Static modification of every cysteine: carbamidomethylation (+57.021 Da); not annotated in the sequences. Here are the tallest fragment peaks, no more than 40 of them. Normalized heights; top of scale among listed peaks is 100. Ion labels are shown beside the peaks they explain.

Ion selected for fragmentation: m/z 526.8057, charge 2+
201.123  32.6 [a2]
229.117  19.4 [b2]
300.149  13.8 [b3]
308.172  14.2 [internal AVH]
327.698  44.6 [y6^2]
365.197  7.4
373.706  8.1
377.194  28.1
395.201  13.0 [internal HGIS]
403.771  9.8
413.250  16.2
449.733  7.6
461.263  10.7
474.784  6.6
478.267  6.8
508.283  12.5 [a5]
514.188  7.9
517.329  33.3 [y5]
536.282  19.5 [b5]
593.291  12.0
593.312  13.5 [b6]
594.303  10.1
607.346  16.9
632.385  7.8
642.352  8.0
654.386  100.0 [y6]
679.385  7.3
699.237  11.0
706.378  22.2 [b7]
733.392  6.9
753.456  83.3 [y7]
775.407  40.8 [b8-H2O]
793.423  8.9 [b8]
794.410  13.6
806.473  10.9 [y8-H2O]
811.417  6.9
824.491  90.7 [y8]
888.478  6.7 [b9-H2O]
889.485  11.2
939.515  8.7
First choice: DLAVHGISIK (firm)
Modifications: none
Chemical formula: C47H81N13O14
Theoretical neutral mass: 1051.6026 Da
Precursor error: -5.5 ppm
Taxon: Bos taurus
Measured neutral mass: 1051.597 Da
Order not shown by the fragments: D1-L2, I9-K10

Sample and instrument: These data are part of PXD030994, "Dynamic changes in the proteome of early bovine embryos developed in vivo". The material is from Bos taurus. The sample: strain: Holstein (donor dams); material: pooled embryos; setting: developed in vivo; time: blastocyst. The peptides come from proteins digested with trypsin. Instrument for these spectra: timsTOF Pro.